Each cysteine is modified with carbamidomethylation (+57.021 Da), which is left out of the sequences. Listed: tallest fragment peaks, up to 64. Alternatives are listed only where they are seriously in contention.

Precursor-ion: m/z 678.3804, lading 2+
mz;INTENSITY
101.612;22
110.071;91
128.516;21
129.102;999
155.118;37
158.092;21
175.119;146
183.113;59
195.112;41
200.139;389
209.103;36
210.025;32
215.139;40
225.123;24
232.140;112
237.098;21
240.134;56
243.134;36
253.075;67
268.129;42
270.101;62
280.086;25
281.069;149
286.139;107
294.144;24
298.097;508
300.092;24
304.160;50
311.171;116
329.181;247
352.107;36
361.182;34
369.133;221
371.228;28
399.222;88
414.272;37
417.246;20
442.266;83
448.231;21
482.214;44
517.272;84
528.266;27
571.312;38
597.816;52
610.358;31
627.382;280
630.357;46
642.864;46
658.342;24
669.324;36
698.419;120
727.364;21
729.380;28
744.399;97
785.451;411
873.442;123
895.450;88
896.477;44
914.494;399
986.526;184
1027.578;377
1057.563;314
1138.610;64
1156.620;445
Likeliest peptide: AKELESAPLIER
Confidence in the match: confident
Monoisotopic mass: 1354.7456 Da; Share of listed intensity explained: 47%; Backbone bonds with an ion: 10 of 11; Organism: Leishmania tarentolae; Stretches of unproven order: P8-L9
Peak labels:
158.092: y1-NH3
175.119: y1
183.113: b2-NH3
200.139: b2
215.139: internal-EL-CO
225.123: internal-EL-H2O
243.134: internal-EL
304.160: y2
311.171: b3-H2O
329.181: b3
371.228: internal-KEL
414.272: a4
417.246: y3
442.266: b4
571.312: b5
610.358: y5-NH3
627.382: y5
642.864: y11²⁺
658.342: b6
698.419: y6
729.380: b7
785.451: y7
896.477: y8-H2O
914.494: y8
1027.578: y9
1138.610: y10-H2O
1156.620: y10
Further peaks fit a co-eluting peptide: CHALENLGVEGR, charge 2, m/z 677.83; its peaks: y2 232.140, b2 298.097, y3 361.182, b3 369.133, y5 517.272, y6 630.357, y7 744.399, y8 873.442, y9 986.526, y10 1057.563

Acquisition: The study covers Leishmania tarentolae and Trypanosoma cruzi cruzi. Digest: trypsin. Mass spectrometer: Q Exactive. Fragmentation method: HCD.